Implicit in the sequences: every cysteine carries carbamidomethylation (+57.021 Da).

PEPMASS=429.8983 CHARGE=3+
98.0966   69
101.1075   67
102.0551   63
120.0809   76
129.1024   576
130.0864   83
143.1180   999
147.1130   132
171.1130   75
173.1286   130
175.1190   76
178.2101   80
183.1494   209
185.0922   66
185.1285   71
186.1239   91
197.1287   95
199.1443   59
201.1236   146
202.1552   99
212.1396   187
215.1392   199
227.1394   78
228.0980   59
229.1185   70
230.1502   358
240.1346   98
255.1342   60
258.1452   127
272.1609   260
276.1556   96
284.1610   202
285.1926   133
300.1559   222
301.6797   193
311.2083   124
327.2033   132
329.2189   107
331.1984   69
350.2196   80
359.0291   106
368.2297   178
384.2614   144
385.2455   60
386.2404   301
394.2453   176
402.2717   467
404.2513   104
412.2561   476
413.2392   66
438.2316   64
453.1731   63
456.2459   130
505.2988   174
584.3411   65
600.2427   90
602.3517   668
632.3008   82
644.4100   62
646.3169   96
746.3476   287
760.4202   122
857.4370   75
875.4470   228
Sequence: no reliable match
Observed mass: 1286.673 Da

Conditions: The sample under study is from Borreliella burgdorferi. Sample conditions: run type: fraction series; strain: B31-5A4; extract: total proteome, high pH reversed-phase fractionation; fraction: fraction 7.